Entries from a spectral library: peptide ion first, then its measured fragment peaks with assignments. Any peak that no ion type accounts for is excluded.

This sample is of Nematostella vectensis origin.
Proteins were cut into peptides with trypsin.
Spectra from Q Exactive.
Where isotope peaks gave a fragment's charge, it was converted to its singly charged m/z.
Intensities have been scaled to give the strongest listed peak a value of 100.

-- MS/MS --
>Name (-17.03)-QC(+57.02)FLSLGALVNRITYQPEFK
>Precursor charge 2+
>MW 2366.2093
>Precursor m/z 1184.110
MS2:
227.102 | 2 [internal-PE]
272.069 | 1 [b2]
294.181 | 7 [y2]
374.171 | 2 [internal-PEF]
419.138 | 5 [b3]
520.277 | 16 [y4]
532.222 | 2 [b4]
601.244 | 2 [b5-H2O]
619.254 | 2 [b5]
630.320 | 1 [y5-H2O]
631.310 | 2 [y5-NH3]
648.333 | 1 [y5]
789.356 | 3 [b7]
811.395 | 1 [y6]
860.388 | 1 [b8]
912.447 | 1 [y7]
1175.116 | 1 [precursor-H2O^2]
1295.672 | 2 [y10]
1394.739 | 2 [y11]
1455.780 | 2 [b13]
1507.818 | 2 [y12]
1556.821 | 2 [b14]
1578.861 | 1 [y13]
1635.880 | 5 [y14]
1719.887 | 4 [b15]
1748.971 | 1 [y15]
1819.950 | 3 [a16]
1836.001 | 3 [y16]
1847.946 | 17 [b16]
2367.214 | 100 [precursor]
Certainty: confident

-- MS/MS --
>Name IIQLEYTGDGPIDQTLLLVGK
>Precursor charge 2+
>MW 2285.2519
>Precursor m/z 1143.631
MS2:
186.124 | 9 [y2-H2O]
197.128 | 14 [internal-TL-H2O]
199.181 | 23 [a2]
204.134 | 50 [y2]
215.139 | 5 [internal-TL]
227.176 | 29 [b2]
242.150 | 32 [internal-IQ]
243.134 | 11 [internal-LE]
303.202 | 44 [y3]
355.234 | 100 [b3]
371.194 | 20 [internal-QLE]
406.200 | 5 [internal-LEY]
416.286 | 45 [y4]
468.317 | 28 [b4]
484.276 | 23 [internal-IQLE]
529.370 | 19 [y5]
569.365 | 5 [a5]
597.360 | 21 [b5]
642.456 | 9 [y6]
743.504 | 9 [y7]
760.423 | 17 [b6]
861.465 | 9 [b7]
871.557 | 11 [y8]
986.586 | 23 [y9]
1196.717 | 16 [y11]
1253.748 | 76 [y12]
1368.775 | 11 [y13]
1425.793 | 76 [y14]
1526.837 | 61 [y15]
1689.911 | 58 [y16]
1818.936 | 40 [y17]
1932.005 | 5 [y18]
Certainty: confident

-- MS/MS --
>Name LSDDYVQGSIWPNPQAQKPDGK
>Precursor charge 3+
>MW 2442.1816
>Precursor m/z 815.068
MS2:
173.129 | 10 [a2]
201.123 | 9 [b2]
204.134 | 14 [y2]
212.103 | 12 [internal-PN]
226.119 | 4 [internal-PQ]
251.102 | 4 [internal-DY-CO]
279.097 | 5 [internal-DY]
318.093 | 9 [internal-SDD]
394.122 | 7 [internal-DDY]
416.214 | 24 [y4]
431.178 | 10 [b4]
444.224 | 5 [internal-GSIW]
481.155 | 7 [internal-SDDY]
484.762 | 16 [y9^2]
544.310 | 9 [y5]
566.246 | 10 [a5]
594.243 | 7 [b5]
693.310 | 6 [b6]
743.400 | 13 [y7]
968.513 | 44 [y9]
1082.554 | 7 [y10]
1162.583 | 14 [y11-NH3]
1179.611 | 100 [y11]
1365.693 | 42 [y12]
1622.826 | 26 [y15]
1733.854 | 22 [y16-NH3]
1750.881 | 10 [y16]
1849.948 | 17 [y17]
2013.014 | 7 [y18]
2243.059 | 11 [y20]
2330.102 | 13 [y21]
Certainty: confident

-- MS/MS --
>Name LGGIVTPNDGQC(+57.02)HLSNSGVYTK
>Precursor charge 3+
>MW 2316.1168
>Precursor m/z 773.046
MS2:
171.112 | 7 [b2]
200.139 | 5 [a3]
201.124 | 1 [internal-VT]
212.103 | 1 [internal-PN]
213.158 | 1 [internal-IV]
228.134 | 29 [b3]
248.160 | 6 [y2]
313.223 | 29 [a4]
327.128 | 2 [internal-PND]
327.203 | 9 [internal-GGIV]
341.217 | 8 [b4]
411.222 | 8 [y3]
412.292 | 3 [a5]
440.287 | 1 [b5]
523.325 | 1 [b6-H2O]
654.341 | 2 [y6]
783.356 | 2 [y14^2]
855.420 | 9 [y8]
879.895 | 4 [y16-H2O^2]
880.386 | 8 [y16-NH3^2]
968.493 | 4 [y9]
1105.555 | 4 [y10]
1265.591 | 4 [y11]
1450.671 | 16 [y13]
1679.744 | 5 [y15]
1776.792 | 100 [y16]
1859.832 | 13 [y17-H2O]
1877.843 | 61 [y17]
1958.907 | 5 [y18-H2O]
1976.909 | 24 [y18]
Certainty: confident